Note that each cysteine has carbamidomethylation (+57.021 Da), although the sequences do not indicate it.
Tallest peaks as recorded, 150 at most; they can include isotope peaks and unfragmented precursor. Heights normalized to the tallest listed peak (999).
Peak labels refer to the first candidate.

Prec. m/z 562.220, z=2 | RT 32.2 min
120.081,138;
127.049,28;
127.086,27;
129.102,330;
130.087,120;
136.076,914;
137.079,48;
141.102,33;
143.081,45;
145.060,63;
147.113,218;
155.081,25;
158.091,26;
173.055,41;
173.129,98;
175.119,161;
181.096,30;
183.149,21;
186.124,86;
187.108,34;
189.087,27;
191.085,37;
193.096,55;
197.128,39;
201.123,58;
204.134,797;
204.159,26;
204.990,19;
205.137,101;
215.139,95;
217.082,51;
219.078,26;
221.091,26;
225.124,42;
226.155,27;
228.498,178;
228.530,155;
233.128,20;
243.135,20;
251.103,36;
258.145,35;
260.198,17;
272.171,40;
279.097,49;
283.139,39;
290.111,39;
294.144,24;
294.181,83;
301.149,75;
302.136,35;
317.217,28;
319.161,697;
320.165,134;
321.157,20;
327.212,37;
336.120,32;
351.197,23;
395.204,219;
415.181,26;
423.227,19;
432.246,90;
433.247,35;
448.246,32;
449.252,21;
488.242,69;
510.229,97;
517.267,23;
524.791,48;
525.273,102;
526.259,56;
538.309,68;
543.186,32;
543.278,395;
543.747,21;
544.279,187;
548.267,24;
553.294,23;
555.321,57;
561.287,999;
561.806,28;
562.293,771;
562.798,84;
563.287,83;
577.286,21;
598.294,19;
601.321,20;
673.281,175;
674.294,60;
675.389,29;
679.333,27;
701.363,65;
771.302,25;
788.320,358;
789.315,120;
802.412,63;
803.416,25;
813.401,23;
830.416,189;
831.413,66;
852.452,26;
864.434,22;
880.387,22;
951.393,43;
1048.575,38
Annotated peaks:
imm(Y)	136.076
imm(Y) iso1	137.079
a2	145.060
y1-17	158.091
b2	173.055
y1	175.119
y2-17	321.157
b3	336.120
y3	395.204
y4	510.229
y6-17	771.302
y6	788.320
y7	951.393
Candidate: DGYDYDGYR
Certainty: 99%
Other candidates: none
Molecular formula: C49H62N12O19 | Calculated monoisotopic mass: 1122.4254 Da | Intensity explained: 19% | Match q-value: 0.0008 | Taxon: Homo sapiens

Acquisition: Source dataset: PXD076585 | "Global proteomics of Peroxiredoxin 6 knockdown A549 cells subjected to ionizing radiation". The sample was obtained from Homo sapiens. Experimental condition: strain: A549; material: cells. The protease used was trypsin. How were the spectra acquired? On Orbitrap Exploris 480, using HCD.